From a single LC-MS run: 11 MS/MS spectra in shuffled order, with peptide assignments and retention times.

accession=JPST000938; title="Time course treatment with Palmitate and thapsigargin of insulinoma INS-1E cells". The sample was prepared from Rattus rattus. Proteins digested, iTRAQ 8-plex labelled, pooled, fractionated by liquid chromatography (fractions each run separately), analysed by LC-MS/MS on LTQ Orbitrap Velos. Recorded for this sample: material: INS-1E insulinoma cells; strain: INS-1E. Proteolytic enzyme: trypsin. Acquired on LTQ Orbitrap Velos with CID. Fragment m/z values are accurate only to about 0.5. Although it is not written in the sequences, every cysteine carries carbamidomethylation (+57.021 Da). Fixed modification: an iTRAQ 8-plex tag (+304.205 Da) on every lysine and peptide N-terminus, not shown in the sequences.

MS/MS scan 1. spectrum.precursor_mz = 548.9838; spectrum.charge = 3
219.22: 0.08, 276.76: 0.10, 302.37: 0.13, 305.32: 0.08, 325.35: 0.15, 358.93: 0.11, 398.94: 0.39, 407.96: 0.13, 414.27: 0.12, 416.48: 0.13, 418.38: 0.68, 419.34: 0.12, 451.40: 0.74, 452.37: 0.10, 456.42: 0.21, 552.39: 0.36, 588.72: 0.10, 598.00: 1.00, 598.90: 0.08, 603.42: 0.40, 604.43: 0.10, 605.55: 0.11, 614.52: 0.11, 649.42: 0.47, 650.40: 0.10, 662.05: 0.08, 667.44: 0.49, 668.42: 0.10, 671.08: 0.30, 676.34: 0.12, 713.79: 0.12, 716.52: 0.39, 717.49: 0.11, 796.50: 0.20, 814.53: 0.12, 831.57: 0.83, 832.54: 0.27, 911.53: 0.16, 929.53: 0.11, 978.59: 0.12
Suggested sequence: IQGLDFDTK
Confidence: firm
Peak labels:
219.22: 0.08 <?>, 276.76: 0.10 <y(2)++>, 302.37: 0.13 <b(3)++>, 305.32: 0.08 <?>, 325.35: 0.15 <?>, 358.93: 0.11 <b(4)++>, 398.94: 0.39 <?>, 407.96: 0.13 <y(4)++>, 414.27: 0.12 <?>, 416.48: 0.13 <b(5)++>, 418.38: 0.68 <b(1)>, 419.34: 0.12 <b(1) M+1>, 451.40: 0.74 <y(1)>, 452.37: 0.10 <y(1) M+1>, 456.42: 0.21 <y(5)-H2O++>, 552.39: 0.36 <y(2)>, 588.72: 0.10 <?>, 598.00: 1.00 <b(8)++>, 598.90: 0.08 <?>, 603.42: 0.40 <b(3)>, 604.43: 0.10 <b(3) M+1>, 605.55: 0.11 <y(8)-H2O++>, 614.52: 0.11 <y(8)++>, 649.42: 0.47 <y(3)-H2O>, 650.40: 0.10 <?>, 662.05: 0.08 <?>, 667.44: 0.49 <y(3)>, 668.42: 0.10 <y(3) M+1>, 671.08: 0.30 <?>, 676.34: 0.12 <?>, 713.79: 0.12 <?>, 716.52: 0.39 <b(4)>, 717.49: 0.11 <b(4) M+1>, 796.50: 0.20 <y(4)-H2O>, 814.53: 0.12 <y(4)>, 831.57: 0.83 <b(5)>, 832.54: 0.27 <b(5) M+1>, 911.53: 0.16 <y(5)-H2O>, 929.53: 0.11 <y(5)>, 978.59: 0.12 <b(6)>
Elution time: 62.4 minutes

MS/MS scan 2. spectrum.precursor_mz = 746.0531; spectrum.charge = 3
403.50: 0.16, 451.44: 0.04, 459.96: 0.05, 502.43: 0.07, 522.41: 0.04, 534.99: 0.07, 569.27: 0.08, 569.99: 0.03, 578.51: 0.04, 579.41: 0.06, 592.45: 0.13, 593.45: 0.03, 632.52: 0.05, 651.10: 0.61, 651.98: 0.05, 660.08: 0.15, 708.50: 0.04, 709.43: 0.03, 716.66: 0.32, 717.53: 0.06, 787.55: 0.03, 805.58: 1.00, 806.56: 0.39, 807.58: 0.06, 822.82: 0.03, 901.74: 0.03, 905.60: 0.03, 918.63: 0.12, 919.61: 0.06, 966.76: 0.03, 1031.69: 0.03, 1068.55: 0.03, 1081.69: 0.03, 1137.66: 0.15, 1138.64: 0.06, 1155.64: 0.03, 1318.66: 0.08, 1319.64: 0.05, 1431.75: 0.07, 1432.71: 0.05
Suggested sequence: TSVPTDYSYLPEGSFIR
Confidence: firm
Peak labels:
403.50: 0.16 <y(7)++>, 451.44: 0.04 <?>, 459.96: 0.05 <y(8)++>, 502.43: 0.07 <?>, 522.41: 0.04 <y(4)>, 534.99: 0.07 <?>, 569.27: 0.08 <?>, 569.99: 0.03 <?>, 578.51: 0.04 <b(8)++>, 579.41: 0.06 <y(5)>, 592.45: 0.13 <b(3)>, 593.45: 0.03 <b(3) M+1>, 632.52: 0.05 <?>, 651.10: 0.61 <b(9)-H2O++>, 651.98: 0.05 <?>, 660.08: 0.15 <b(9)++>, 708.50: 0.04 <y(6)>, 709.43: 0.03 <?>, 716.66: 0.32 <b(10)++>, 717.53: 0.06 <?>, 787.55: 0.03 <y(7)-H2O>, 805.58: 1.00 <y(7)>, 806.56: 0.39 <y(7) M+1>, 807.58: 0.06 <?>, 822.82: 0.03 <?>, 901.74: 0.03 <?>, 905.60: 0.03 <b(6)>, 918.63: 0.12 <y(8)>, 919.61: 0.06 <y(8) M+1>, 966.76: 0.03 <?>, 1031.69: 0.03 <b(16)++>, 1068.55: 0.03 <b(7)>, 1081.69: 0.03 <y(9)>, 1137.66: 0.15 <b(8)-H2O>, 1138.64: 0.06 <b(8)-H2O M+1>, 1155.64: 0.03 <b(8)>, 1318.66: 0.08 <b(9)>, 1319.64: 0.05 <b(9) M+1>, 1431.75: 0.07 <b(10)>, 1432.71: 0.05 <b(10) M+1>
Elution time: 70.9 minutes

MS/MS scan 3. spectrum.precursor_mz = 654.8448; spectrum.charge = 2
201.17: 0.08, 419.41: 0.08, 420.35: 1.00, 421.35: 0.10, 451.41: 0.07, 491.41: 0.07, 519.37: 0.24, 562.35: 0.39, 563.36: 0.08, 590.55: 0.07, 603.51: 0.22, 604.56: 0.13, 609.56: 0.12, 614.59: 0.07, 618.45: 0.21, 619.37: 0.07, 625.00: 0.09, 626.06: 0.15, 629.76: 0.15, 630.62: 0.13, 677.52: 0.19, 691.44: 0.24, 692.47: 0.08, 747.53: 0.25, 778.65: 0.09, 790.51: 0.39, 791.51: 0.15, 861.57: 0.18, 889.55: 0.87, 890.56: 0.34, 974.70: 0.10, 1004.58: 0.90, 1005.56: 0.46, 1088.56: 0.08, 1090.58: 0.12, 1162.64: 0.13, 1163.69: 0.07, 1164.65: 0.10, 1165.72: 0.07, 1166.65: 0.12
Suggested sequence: DVVENICR
Confidence: firm
Peak labels:
201.17: 0.08 <?>, 419.41: 0.08 <?>, 420.35: 1.00 <b(1)>, 421.35: 0.10 <b(1) M+1>, 451.41: 0.07 <?>, 491.41: 0.07 <a(2)>, 519.37: 0.24 <b(2)>, 562.35: 0.39 <y(4)>, 563.36: 0.08 <y(4) M+1>, 590.55: 0.07 <a(3)>, 603.51: 0.22 <?>, 604.56: 0.13 <?>, 609.56: 0.12 <?>, 614.59: 0.07 <?>, 618.45: 0.21 <b(3)>, 619.37: 0.07 <b(3) M+1>, 625.00: 0.09 <?>, 626.06: 0.15 <?>, 629.76: 0.15 <?>, 630.62: 0.13 <?>, 677.52: 0.19 <?>, 691.44: 0.24 <y(5)>, 692.47: 0.08 <y(5) M+1>, 747.53: 0.25 <b(4)>, 778.65: 0.09 <?>, 790.51: 0.39 <y(6)>, 791.51: 0.15 <y(6) M+1>, 861.57: 0.18 <b(5)>, 889.55: 0.87 <y(7)>, 890.56: 0.34 <y(7) M+1>, 974.70: 0.10 <b(6)>, 1004.58: 0.90 <?>, 1005.56: 0.46 <?>, 1088.56: 0.08 <?>, 1090.58: 0.12 <?>, 1162.64: 0.13 <?>, 1163.69: 0.07 <?>, 1164.65: 0.10 <?>, 1165.72: 0.07 <?>, 1166.65: 0.12 <?>
Elution time: 42.3 minutes

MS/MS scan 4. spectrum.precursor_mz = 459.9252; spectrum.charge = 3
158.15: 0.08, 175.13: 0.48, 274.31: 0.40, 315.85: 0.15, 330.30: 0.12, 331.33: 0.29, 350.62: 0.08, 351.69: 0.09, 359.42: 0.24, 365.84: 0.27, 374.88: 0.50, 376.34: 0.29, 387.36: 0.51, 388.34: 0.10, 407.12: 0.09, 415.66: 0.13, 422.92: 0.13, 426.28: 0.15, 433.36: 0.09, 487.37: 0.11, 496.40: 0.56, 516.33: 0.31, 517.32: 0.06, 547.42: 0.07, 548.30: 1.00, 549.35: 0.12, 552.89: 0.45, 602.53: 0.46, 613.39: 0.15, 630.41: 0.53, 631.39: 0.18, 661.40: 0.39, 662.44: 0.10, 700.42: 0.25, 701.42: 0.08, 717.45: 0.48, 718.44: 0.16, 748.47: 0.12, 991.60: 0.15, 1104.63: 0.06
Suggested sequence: AGDLSNELVR
Confidence: firm
Peak labels:
158.15: 0.08 <y(1)-NH3>, 175.13: 0.48 <y(1)>, 274.31: 0.40 <y(2)>, 315.85: 0.15 <y(5)++>, 330.30: 0.12 <?>, 331.33: 0.29 <b(4)++>, 350.62: 0.08 <?>, 351.69: 0.09 <?>, 359.42: 0.24 <y(6)++>, 365.84: 0.27 <b(5)-H2O++>, 374.88: 0.50 <b(5)++>, 376.34: 0.29 <b(1)>, 387.36: 0.51 <y(3)>, 388.34: 0.10 <y(3) M+1>, 407.12: 0.09 <?>, 415.66: 0.13 <y(7)++>, 422.92: 0.13 <b(6)-H2O++>, 426.28: 0.15 <?>, 433.36: 0.09 <b(2)>, 487.37: 0.11 <b(7)-H2O++>, 496.40: 0.56 <b(7)++>, 516.33: 0.31 <y(4)>, 517.32: 0.06 <y(4) M+1>, 547.42: 0.07 <?>, 548.30: 1.00 <b(3)>, 549.35: 0.12 <b(3) M+1>, 552.89: 0.45 <b(8)++>, 602.53: 0.46 <b(9)++>, 613.39: 0.15 <y(5)-NH3>, 630.41: 0.53 <y(5)>, 631.39: 0.18 <y(5) M+1>, 661.40: 0.39 <b(4)>, 662.44: 0.10 <b(4) M+1>, 700.42: 0.25 <y(6)-NH3>, 701.42: 0.08 <y(6)-NH3 M+1>, 717.45: 0.48 <y(6)>, 718.44: 0.16 <y(6) M+1>, 748.47: 0.12 <b(5)>, 991.60: 0.15 <b(7)>, 1104.63: 0.06 <b(8)>
Elution time: 52.4 minutes

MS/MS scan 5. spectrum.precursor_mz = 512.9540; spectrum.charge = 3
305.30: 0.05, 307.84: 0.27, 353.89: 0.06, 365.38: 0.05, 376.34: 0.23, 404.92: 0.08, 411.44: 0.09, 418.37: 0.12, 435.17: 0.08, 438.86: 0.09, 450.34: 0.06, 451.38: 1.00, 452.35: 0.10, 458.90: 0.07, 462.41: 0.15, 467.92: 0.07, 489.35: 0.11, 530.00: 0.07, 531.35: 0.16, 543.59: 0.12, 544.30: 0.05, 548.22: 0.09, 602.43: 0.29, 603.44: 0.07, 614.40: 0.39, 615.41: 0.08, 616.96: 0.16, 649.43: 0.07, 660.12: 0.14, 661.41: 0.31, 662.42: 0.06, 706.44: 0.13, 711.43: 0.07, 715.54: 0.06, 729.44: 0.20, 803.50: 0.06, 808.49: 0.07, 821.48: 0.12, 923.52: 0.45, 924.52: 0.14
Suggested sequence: ALGDFDYK
Confidence: firm
Peak labels:
305.30: 0.05 <?>, 307.84: 0.27 <y(2)++>, 353.89: 0.06 <?>, 365.38: 0.05 <y(3)++>, 376.34: 0.23 <b(1)>, 404.92: 0.08 <b(5)++>, 411.44: 0.09 <?>, 418.37: 0.12 <?>, 435.17: 0.08 <?>, 438.86: 0.09 <y(4)++>, 450.34: 0.06 <?>, 451.38: 1.00 <y(1)>, 452.35: 0.10 <y(1) M+1>, 458.90: 0.07 <?>, 462.41: 0.15 <b(6)++>, 467.92: 0.07 <?>, 489.35: 0.11 <b(2)>, 530.00: 0.07 <?>, 531.35: 0.16 <?>, 543.59: 0.12 <?>, 544.30: 0.05 <?>, 548.22: 0.09 <?>, 602.43: 0.29 <?>, 603.44: 0.07 <?>, 614.40: 0.39 <y(2)>, 615.41: 0.08 <y(2) M+1>, 616.96: 0.16 <?>, 649.43: 0.07 <?>, 660.12: 0.14 <?>, 661.41: 0.31 <b(4)>, 662.42: 0.06 <b(4) M+1>, 706.44: 0.13 <?>, 711.43: 0.07 <y(3)-H2O>, 715.54: 0.06 <?>, 729.44: 0.20 <y(3)>, 803.50: 0.06 <?>, 808.49: 0.07 <b(5)>, 821.48: 0.12 <?>, 923.52: 0.45 <b(6)>, 924.52: 0.14 <b(6) M+1>
Elution time: 59.2 minutes

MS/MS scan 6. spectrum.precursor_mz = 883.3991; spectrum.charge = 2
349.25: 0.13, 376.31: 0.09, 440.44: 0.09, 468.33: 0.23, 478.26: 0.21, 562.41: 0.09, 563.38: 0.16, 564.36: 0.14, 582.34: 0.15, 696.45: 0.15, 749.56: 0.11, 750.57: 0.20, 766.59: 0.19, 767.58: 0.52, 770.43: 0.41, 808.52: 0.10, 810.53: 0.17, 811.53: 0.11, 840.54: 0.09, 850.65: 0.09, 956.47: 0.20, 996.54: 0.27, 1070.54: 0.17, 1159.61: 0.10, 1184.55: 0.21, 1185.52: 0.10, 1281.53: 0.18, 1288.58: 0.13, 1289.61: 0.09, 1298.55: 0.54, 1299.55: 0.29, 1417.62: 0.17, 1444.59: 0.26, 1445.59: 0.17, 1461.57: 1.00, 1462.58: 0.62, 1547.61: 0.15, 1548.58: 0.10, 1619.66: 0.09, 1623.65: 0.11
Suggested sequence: YNNNGEYEESSR
Confidence: firm
Peak labels:
349.25: 0.13 <y(3)>, 376.31: 0.09 <?>, 440.44: 0.09 <a(1)>, 468.33: 0.23 <b(1)>, 478.26: 0.21 <y(4)>, 562.41: 0.09 <?>, 563.38: 0.16 <?>, 564.36: 0.14 <?>, 582.34: 0.15 <b(2)>, 696.45: 0.15 <b(3)>, 749.56: 0.11 <?>, 750.57: 0.20 <?>, 766.59: 0.19 <?>, 767.58: 0.52 <?>, 770.43: 0.41 <y(6)>, 808.52: 0.10 <?>, 810.53: 0.17 <b(4)>, 811.53: 0.11 <b(4) M+1>, 840.54: 0.09 <?>, 850.65: 0.09 <?>, 956.47: 0.20 <y(8)>, 996.54: 0.27 <b(6)>, 1070.54: 0.17 <y(9)>, 1159.61: 0.10 <b(7)>, 1184.55: 0.21 <y(10)>, 1185.52: 0.10 <y(10) M+1>, 1281.53: 0.18 <y(11)-NH3>, 1288.58: 0.13 <b(8)>, 1289.61: 0.09 <b(8) M+1>, 1298.55: 0.54 <y(11)>, 1299.55: 0.29 <y(11) M+1>, 1417.62: 0.17 <b(9)>, 1444.59: 0.26 <?>, 1445.59: 0.17 <?>, 1461.57: 1.00 <?>, 1462.58: 0.62 <?>, 1547.61: 0.15 <?>, 1548.58: 0.10 <?>, 1619.66: 0.09 <?>, 1623.65: 0.11 <?>
Elution time: 12.7 minutes

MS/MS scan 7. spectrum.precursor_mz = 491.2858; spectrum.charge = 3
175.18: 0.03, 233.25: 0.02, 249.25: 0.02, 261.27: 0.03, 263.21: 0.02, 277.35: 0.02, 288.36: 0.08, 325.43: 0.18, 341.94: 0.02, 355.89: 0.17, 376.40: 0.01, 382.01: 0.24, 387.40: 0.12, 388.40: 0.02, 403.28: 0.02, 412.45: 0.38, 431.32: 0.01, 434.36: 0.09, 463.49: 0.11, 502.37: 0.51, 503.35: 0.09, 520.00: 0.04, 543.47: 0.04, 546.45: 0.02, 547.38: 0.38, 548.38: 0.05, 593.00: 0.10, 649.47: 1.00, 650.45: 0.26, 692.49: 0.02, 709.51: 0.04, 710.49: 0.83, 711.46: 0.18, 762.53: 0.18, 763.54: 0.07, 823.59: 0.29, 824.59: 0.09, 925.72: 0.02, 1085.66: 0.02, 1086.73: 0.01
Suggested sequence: ELYLFDVLR
Confidence: firm
Peak labels:
175.18: 0.03 <y(1)>, 233.25: 0.02 <?>, 249.25: 0.02 <?>, 261.27: 0.03 <?>, 263.21: 0.02 <?>, 277.35: 0.02 <?>, 288.36: 0.08 <y(2)>, 325.43: 0.18 <y(5)++>, 341.94: 0.02 <?>, 355.89: 0.17 <b(3)++>, 376.40: 0.01 <?>, 382.01: 0.24 <y(6)++>, 387.40: 0.12 <y(3)>, 388.40: 0.02 <y(3) M+1>, 403.28: 0.02 <?>, 412.45: 0.38 <b(4)++>, 431.32: 0.01 <?>, 434.36: 0.09 <b(1)>, 463.49: 0.11 <y(7)++>, 502.37: 0.51 <y(4)>, 503.35: 0.09 <y(4) M+1>, 520.00: 0.04 <y(8)++>, 543.47: 0.04 <b(6)++>, 546.45: 0.02 <?>, 547.38: 0.38 <b(2)>, 548.38: 0.05 <b(2) M+1>, 593.00: 0.10 <b(7)++>, 649.47: 1.00 <y(5) or b(8)++>, 650.45: 0.26 <?>, 692.49: 0.02 <b(3)-H2O>, 709.51: 0.04 <?>, 710.49: 0.83 <b(3)>, 711.46: 0.18 <b(3) M+1>, 762.53: 0.18 <y(6)>, 763.54: 0.07 <y(6) M+1>, 823.59: 0.29 <b(4)>, 824.59: 0.09 <b(4) M+1>, 925.72: 0.02 <y(7)>, 1085.66: 0.02 <b(6)>, 1086.73: 0.01 <b(6) M+1>
Elution time: 83.7 minutes

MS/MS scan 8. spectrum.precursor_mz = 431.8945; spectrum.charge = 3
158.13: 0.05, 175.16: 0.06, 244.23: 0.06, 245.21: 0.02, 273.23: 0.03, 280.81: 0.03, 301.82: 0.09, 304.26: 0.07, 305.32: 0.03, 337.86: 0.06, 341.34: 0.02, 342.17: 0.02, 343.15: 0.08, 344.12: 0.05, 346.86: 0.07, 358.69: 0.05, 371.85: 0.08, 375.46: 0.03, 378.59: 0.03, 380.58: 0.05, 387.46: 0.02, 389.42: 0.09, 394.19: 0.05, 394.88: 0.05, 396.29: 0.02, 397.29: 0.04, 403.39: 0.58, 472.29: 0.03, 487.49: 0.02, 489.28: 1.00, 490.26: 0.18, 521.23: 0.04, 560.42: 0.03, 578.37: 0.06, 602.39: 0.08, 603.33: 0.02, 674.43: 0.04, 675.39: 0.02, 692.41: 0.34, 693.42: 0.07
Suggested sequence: DTGNIGQER
Confidence: firm
Peak labels:
158.13: 0.05 <y(1)-NH3>, 175.16: 0.06 <y(1)>, 244.23: 0.06 <?>, 245.21: 0.02 <?>, 273.23: 0.03 <?>, 280.81: 0.03 <?>, 301.82: 0.09 <y(5)++>, 304.26: 0.07 <y(2)>, 305.32: 0.03 <?>, 337.86: 0.06 <?>, 341.34: 0.02 <?>, 342.17: 0.02 <?>, 343.15: 0.08 <?>, 344.12: 0.05 <?>, 346.86: 0.07 <?>, 358.69: 0.05 <?>, 371.85: 0.08 <?>, 375.46: 0.03 <?>, 378.59: 0.03 <?>, 380.58: 0.05 <?>, 387.46: 0.02 <?>, 389.42: 0.09 <?>, 394.19: 0.05 <?>, 394.88: 0.05 <?>, 396.29: 0.02 <?>, 397.29: 0.04 <?>, 403.39: 0.58 <b(5)++>, 472.29: 0.03 <?>, 487.49: 0.02 <?>, 489.28: 1.00 <y(4)>, 490.26: 0.18 <y(4) M+1>, 521.23: 0.04 <?>, 560.42: 0.03 <?>, 578.37: 0.06 <b(3)>, 602.39: 0.08 <y(5)>, 603.33: 0.02 <y(5) M+1>, 674.43: 0.04 <b(4)-H2O>, 675.39: 0.02 <?>, 692.41: 0.34 <b(4)>, 693.42: 0.07 <b(4) M+1>
Elution time: 11.8 minutes

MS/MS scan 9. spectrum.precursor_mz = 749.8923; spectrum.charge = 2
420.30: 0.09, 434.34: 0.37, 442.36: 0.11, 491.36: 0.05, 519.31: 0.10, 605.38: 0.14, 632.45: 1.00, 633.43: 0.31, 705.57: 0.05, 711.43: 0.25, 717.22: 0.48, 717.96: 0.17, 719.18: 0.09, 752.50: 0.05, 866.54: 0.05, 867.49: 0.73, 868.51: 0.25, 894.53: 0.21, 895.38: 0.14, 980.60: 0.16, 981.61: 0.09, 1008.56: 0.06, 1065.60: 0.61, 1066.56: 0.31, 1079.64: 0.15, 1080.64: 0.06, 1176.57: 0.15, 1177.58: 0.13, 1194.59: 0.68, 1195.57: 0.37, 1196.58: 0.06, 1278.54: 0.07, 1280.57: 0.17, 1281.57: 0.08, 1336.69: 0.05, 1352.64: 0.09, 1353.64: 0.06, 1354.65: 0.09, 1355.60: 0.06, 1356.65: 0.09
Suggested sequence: EGNFDIVSGTR
Confidence: firm
Peak labels:
420.30: 0.09 <y(4)>, 434.34: 0.37 <b(1)>, 442.36: 0.11 <?>, 491.36: 0.05 <b(2)>, 519.31: 0.10 <y(5)>, 605.38: 0.14 <b(3)>, 632.45: 1.00 <y(6)>, 633.43: 0.31 <y(6) M+1>, 705.57: 0.05 <?>, 711.43: 0.25 <?>, 717.22: 0.48 <?>, 717.96: 0.17 <?>, 719.18: 0.09 <?>, 752.50: 0.05 <b(4)>, 866.54: 0.05 <?>, 867.49: 0.73 <b(5)>, 868.51: 0.25 <b(5) M+1>, 894.53: 0.21 <y(8)>, 895.38: 0.14 <y(8) M+1>, 980.60: 0.16 <b(6)>, 981.61: 0.09 <b(6) M+1>, 1008.56: 0.06 <y(9)>, 1065.60: 0.61 <y(10)>, 1066.56: 0.31 <y(10) M+1>, 1079.64: 0.15 <b(7)>, 1080.64: 0.06 <b(7) M+1>, 1176.57: 0.15 <?>, 1177.58: 0.13 <?>, 1194.59: 0.68 <?>, 1195.57: 0.37 <?>, 1196.58: 0.06 <?>, 1278.54: 0.07 <?>, 1280.57: 0.17 <?>, 1281.57: 0.08 <?>, 1336.69: 0.05 <?>, 1352.64: 0.09 <?>, 1353.64: 0.06 <?>, 1354.65: 0.09 <?>, 1355.60: 0.06 <?>, 1356.65: 0.09 <?>
Elution time: 50.9 minutes

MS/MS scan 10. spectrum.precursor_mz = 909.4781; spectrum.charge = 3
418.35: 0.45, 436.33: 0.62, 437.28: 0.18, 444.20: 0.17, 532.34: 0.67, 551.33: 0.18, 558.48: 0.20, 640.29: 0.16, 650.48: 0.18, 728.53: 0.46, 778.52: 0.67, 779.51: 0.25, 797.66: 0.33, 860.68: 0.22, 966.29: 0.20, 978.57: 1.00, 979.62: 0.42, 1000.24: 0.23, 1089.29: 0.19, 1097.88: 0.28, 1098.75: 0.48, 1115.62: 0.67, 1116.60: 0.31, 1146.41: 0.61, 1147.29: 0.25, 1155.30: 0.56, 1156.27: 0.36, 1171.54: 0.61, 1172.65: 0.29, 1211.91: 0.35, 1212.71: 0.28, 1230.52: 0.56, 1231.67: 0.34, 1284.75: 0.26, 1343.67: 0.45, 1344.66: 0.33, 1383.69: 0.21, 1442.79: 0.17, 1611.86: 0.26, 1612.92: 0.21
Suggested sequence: INPVCPADLVIDHSIQVDFNR
Confidence: firm
Peak labels:
418.35: 0.45 <b(1)>, 436.33: 0.62 <y(3)>, 437.28: 0.18 <y(3) M+1>, 444.20: 0.17 <?>, 532.34: 0.67 <b(2)>, 551.33: 0.18 <y(4)>, 558.48: 0.20 <y(9)++>, 640.29: 0.16 <?>, 650.48: 0.18 <y(5)>, 728.53: 0.46 <b(4)>, 778.52: 0.67 <y(6) or y(13)++>, 779.51: 0.25 <?>, 797.66: 0.33 <b(12)-H2O++>, 860.68: 0.22 <?>, 966.29: 0.20 <b(15)-H2O++>, 978.57: 1.00 <y(8)>, 979.62: 0.42 <y(8) M+1>, 1000.24: 0.23 <y(17)++>, 1089.29: 0.19 <?>, 1097.88: 0.28 <y(19)++>, 1098.75: 0.48 <?>, 1115.62: 0.67 <y(9)>, 1116.60: 0.31 <y(9) M+1>, 1146.41: 0.61 <b(18)++>, 1147.29: 0.25 <?>, 1155.30: 0.56 <y(20)++>, 1156.27: 0.36 <?>, 1171.54: 0.61 <b(8)>, 1172.65: 0.29 <b(8) M+1>, 1211.91: 0.35 <?>, 1212.71: 0.28 <?>, 1230.52: 0.56 <y(10)>, 1231.67: 0.34 <y(10) M+1>, 1284.75: 0.26 <b(9)>, 1343.67: 0.45 <y(11)>, 1344.66: 0.33 <y(11) M+1>, 1383.69: 0.21 <b(10)>, 1442.79: 0.17 <y(12)>, 1611.86: 0.26 <b(12)>, 1612.92: 0.21 <b(12) M+1>
Elution time: 77.2 minutes

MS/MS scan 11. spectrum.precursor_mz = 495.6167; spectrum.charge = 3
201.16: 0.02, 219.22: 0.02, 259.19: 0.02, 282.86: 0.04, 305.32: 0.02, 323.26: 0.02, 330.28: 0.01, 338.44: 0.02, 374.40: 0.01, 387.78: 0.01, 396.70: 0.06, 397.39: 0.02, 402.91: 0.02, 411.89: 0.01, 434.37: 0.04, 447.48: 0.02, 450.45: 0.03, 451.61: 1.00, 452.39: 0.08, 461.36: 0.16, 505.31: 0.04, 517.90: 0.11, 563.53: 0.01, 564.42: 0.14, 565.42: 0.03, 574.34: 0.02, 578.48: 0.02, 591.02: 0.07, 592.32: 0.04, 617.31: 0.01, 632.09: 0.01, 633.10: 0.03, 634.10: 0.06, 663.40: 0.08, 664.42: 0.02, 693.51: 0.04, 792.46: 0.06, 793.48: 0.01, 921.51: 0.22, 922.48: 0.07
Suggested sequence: EASAEELK
Confidence: firm
Peak labels:
201.16: 0.02 <?>, 219.22: 0.02 <?>, 259.19: 0.02 <?>, 282.86: 0.04 <y(2)++>, 305.32: 0.02 <?>, 323.26: 0.02 <b(4)-H2O++>, 330.28: 0.01 <?>, 338.44: 0.02 <?>, 374.40: 0.01 <?>, 387.78: 0.01 <?>, 396.70: 0.06 <b(5)++>, 397.39: 0.02 <?>, 402.91: 0.02 <?>, 411.89: 0.01 <?>, 434.37: 0.04 <?>, 447.48: 0.02 <?>, 450.45: 0.03 <?>, 451.61: 1.00 <y(1)>, 452.39: 0.08 <?>, 461.36: 0.16 <b(6)++>, 505.31: 0.04 <b(2)>, 517.90: 0.11 <b(7)++>, 563.53: 0.01 <?>, 564.42: 0.14 <y(2)>, 565.42: 0.03 <y(2) M+1>, 574.34: 0.02 <?>, 578.48: 0.02 <?>, 591.02: 0.07 <?>, 592.32: 0.04 <b(3)>, 617.31: 0.01 <?>, 632.09: 0.01 <?>, 633.10: 0.03 <?>, 634.10: 0.06 <?>, 663.40: 0.08 <b(4)>, 664.42: 0.02 <b(4) M+1>, 693.51: 0.04 <y(3)>, 792.46: 0.06 <b(5)>, 793.48: 0.01 <b(5) M+1>, 921.51: 0.22 <b(6)>, 922.48: 0.07 <b(6) M+1>
Elution time: 32.3 minutes